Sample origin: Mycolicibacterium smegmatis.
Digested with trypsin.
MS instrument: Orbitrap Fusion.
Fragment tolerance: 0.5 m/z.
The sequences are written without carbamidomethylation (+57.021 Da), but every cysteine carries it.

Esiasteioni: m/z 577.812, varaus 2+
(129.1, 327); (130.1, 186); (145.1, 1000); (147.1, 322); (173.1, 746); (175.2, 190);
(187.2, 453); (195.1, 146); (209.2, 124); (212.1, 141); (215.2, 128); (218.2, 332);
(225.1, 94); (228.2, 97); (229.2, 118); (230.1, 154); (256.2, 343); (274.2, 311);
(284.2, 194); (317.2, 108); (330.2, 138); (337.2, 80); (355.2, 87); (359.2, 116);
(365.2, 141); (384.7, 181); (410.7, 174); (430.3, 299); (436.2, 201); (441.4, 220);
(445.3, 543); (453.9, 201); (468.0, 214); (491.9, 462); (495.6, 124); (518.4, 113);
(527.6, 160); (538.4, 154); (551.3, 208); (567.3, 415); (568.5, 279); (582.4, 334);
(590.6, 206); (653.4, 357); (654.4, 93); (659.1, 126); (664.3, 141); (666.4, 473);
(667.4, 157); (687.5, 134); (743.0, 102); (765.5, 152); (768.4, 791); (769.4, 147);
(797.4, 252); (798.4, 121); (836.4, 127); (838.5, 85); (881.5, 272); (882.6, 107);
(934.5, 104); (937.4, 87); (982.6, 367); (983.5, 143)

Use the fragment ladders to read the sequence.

The precursor at m/z 577.812, charge 2+, has a neutral mass of 1153.609 Da.

Start at 19.018 (water plus a proton) and follow the y series from the C-terminus:
y1 147.1: +128.1 = K/Q
y2 218.2: +71.1 = A
y3 317.2: +99.0 = V
y 445.3: +128.1 = a gap that could be K/Q, or A + G
y 582.4: +137.1 = H
y 653.4: +71.0 = A
y 768.4: +115.0 = D
y 881.5: +113.1 = L/I
y 982.6: +101.1 = T
Remainder from the last y ion to MH+: 172.0 = a gap that could be A + T, or D + G

The b ions, taken from the N-terminus, build up from a proton (1.007):
b2 173.1: +172.1 = a gap that could be A + T, or D + G
b3 274.2: +101.1 = T
b 838.5: +564.3 = a gap (residues unknown)
b 937.4: +98.9 = V
Between the last b ion and the whole peptide (MH+ - H2O): 199.2 = a gap that could be A + K/Q

The steps fix <gap 172.1>TLDAH<gap 128.1>VA(K/Q), where a mass stands for residues that they leave open. I and L are not distinguished.

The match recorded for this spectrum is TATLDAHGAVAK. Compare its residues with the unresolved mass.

172.1 Da is TA, whose residues add up to 172.085.
128.1 Da is GA, whose residues add up to 128.059.
Calculated mass 1153.609 Da; observed 1153.609 Da.

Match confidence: 0.99
Peak assignments: 129.1: y1-H2O, 145.1: a2, 147.1: y1, 173.1: b2, 218.2: y2, 256.2: b3-H2O, 274.2: b3, 317.2: y3, 359.2: a4, 441.4: y9²⁺, 445.3: y5, 491.9: y10²⁺, 582.4: y6, 653.4: y7, 654.4: y7 13C, 768.4: y8, 769.4: y8 13C, 838.5: b9, 881.5: y9, 882.6: y9 13C, 937.4: b10, 982.6: y10, 983.5: y10 13C